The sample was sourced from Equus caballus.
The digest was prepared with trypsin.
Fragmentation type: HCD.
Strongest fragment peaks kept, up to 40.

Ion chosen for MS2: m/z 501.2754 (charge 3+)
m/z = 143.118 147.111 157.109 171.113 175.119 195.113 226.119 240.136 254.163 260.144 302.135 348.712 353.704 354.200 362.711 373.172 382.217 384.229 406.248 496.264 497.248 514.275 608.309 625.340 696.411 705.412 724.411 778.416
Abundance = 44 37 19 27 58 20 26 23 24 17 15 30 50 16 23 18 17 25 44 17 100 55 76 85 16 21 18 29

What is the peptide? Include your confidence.
1. RPQDKVAVSDMKK, probability 0.99

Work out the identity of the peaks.
int(VA-CO): 143.118
y(1): 147.111
int(VA): 171.113
y(3)-NH3²⁺: 195.113
int(PQ): 226.119
b(2): 254.163
int(MK): 260.144
int(VSD): 302.135
b(6)-H2O²⁺: 353.704
b(6)-NH3²⁺: 354.200
b(6)²⁺: 362.711
int(AVSD): 373.172
b(3): 382.217
y(3): 406.248
b(4): 497.248
y(5): 608.309
b(5): 625.340
a(6): 696.411
b(6): 724.411
y(7): 778.416

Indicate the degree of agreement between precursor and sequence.
m/z (calc) = 501.2767; error = -2.6 ppm.

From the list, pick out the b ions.
b2, b3, b4, b5 and b6.

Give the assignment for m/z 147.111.
m/z 147.111 represents y(1), namely the last residue (K), charge 1+.

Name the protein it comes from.
Cytoplasmic aconitate hydratase (ACO1, A0A9L0STE1), residues 492 to 504.